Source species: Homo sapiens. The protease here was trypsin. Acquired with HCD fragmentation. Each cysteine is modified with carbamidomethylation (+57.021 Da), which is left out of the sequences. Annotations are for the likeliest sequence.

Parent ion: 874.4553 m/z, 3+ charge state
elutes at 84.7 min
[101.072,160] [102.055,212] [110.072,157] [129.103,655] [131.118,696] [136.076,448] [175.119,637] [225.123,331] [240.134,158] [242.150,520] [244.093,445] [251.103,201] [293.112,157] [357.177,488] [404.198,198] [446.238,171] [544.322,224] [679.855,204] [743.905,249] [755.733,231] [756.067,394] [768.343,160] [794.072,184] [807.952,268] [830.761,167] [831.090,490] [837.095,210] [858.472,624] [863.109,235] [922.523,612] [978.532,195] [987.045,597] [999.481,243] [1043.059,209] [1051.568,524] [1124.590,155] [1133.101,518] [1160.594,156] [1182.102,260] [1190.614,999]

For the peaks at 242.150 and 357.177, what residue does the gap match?
The difference is 115.027, which corresponds to aspartate (D), residue mass 115.027.

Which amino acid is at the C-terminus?
That is arginine (R).

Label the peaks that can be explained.
* 175.12 = y1 +R
* 544.32 = y4 +QIQ
* 679.86 = y11++
* 743.91 = y12++ +K
* 807.95 = y13++ +K
* 858.47 = y14++ +T
* 922.52 = y15++ +K
* 987.05 = y16++ +E
* 1051.57 = y17++ +E
* 1133.10 = y18++ +Y
* 755.73 = y18+++
* 1190.61 = y19++ +D
* 794.07 = y19+++
* 242.15 = b2 +LQ
* 357.18 = b3 +D
* 978.53 = y16-NH3++
* 1043.06 = y17-NH3++
* 1124.59 = y18-NH3++
* 1182.10 = y19-NH3++
* 225.12 = b2-NH3
* 244.09 = int QD
* 293.11 = int YE
* 101.07 = Imm-Q
* 102.06 = Imm-E
* 136.08 = Imm-Y
* 756.07 = y18+++ isotope

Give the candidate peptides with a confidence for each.
1. LQDYEEKTKKAERELSEQIQR, 99%